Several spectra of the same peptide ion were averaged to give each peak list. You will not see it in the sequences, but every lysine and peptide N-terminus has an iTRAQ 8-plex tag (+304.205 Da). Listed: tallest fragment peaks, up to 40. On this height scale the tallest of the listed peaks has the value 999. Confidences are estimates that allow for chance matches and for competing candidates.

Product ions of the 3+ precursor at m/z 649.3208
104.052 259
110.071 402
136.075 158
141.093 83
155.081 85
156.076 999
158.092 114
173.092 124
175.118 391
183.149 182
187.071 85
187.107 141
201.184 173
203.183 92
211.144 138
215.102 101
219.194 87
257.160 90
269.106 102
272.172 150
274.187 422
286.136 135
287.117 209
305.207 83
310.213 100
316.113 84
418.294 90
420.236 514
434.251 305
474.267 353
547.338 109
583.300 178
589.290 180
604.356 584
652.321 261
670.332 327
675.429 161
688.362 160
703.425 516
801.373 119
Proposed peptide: DYSMATADVVDAEVR [99%]
PTMs: only the fixed ones; Matched intensity: 49%; Organism: Arabidopsis thaliana
Ions assigned: 420.236 = b1; 274.187 = y2; 175.118 = y1; 474.267 = y4; 670.332 = b3; 652.321 = b3-H2O; 104.052 = M immonium; 589.290 = y5; 583.300 = b2; 688.362 = y6; 136.075 = Y immonium; 187.107 = int(DV-CO); 286.136 = int(ADV); 173.092 = int(AT); 801.373 = b4; 158.092 = y1-NH3; 215.102 = int(DV); 257.160 = y2-NH3; 155.081 = int(AT-H2O); 187.071 = int(AD); 316.113 = int(DAE); 305.207 = whole tag

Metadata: This sample is of Arabidopsis thaliana origin. Peptides were fragmented with HCD.